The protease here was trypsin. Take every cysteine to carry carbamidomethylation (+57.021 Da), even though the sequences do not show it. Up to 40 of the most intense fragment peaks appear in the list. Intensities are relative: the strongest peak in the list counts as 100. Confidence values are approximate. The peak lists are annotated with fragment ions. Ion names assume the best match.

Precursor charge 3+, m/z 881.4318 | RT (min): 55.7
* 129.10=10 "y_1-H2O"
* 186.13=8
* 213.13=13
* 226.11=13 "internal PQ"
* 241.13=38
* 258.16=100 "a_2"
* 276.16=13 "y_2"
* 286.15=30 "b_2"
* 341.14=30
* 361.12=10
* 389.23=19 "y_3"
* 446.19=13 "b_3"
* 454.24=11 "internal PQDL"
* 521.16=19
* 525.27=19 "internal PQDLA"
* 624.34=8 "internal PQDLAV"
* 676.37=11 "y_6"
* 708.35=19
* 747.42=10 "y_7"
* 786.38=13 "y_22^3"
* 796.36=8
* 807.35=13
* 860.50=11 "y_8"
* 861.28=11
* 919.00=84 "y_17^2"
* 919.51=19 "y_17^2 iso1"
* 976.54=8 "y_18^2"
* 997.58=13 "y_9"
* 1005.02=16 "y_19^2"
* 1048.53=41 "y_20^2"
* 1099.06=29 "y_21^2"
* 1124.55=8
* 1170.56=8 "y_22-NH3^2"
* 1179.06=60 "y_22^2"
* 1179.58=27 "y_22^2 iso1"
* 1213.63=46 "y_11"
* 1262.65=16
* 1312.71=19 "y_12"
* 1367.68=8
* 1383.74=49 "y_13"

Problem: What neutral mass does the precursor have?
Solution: 2641.274 Da, which is the difference m/z − 1.00728 multiplied by 3.

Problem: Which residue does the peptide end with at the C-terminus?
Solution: Lysine (K).

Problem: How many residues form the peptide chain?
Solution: Number of residues: 24.

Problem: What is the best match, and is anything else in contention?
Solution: WVCTSGDPQDLAVTDHLATSVLEK, probability 0.99